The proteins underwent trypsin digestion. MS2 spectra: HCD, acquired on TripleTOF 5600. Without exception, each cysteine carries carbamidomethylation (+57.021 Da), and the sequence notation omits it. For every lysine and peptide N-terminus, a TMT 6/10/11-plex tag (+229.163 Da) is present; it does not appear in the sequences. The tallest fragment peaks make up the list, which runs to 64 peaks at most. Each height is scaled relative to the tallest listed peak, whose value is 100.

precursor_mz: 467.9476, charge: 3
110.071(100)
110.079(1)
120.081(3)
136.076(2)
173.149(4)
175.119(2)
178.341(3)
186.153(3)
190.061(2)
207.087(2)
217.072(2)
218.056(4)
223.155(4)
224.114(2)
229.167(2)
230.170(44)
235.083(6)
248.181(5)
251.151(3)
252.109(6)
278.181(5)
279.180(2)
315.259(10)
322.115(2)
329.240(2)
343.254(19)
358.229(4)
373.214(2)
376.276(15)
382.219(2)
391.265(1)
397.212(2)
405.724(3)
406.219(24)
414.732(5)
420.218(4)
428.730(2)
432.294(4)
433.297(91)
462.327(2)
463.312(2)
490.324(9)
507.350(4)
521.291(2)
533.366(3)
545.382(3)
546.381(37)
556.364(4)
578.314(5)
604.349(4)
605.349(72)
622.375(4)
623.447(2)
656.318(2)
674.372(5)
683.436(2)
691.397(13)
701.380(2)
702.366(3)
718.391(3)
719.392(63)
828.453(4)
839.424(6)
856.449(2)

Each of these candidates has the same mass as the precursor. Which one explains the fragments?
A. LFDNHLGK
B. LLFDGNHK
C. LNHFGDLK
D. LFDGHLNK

The answer is A, LFDNHLGK.

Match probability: 0.99
Annotated peaks: [(110.071, "imm. H"), (120.081, "imm. F"), (223.155, "internal-HL-CO"), (224.114, "internal-NH-CO"), (230.170, "intact tag"), (251.151, "internal-HL"), (252.109, "internal-NH"), (315.259, "a1"), (343.254, "b1"), (376.276, "y1"), (420.218, "b5-NH3(2+)"), (428.730, "b5(2+)"), (433.297, "y2"), (462.327, "a2"), (490.324, "b2"), (521.291, "y7-H2O(2+)"), (546.381, "y3"), (605.349, "b3"), (683.436, "y4"), (691.397, "a4"), (701.380, "b4-H2O"), (702.366, "b4-NH3"), (719.392, "b4"), (828.453, "a5"), (839.424, "b5-NH3"), (856.449, "b5")]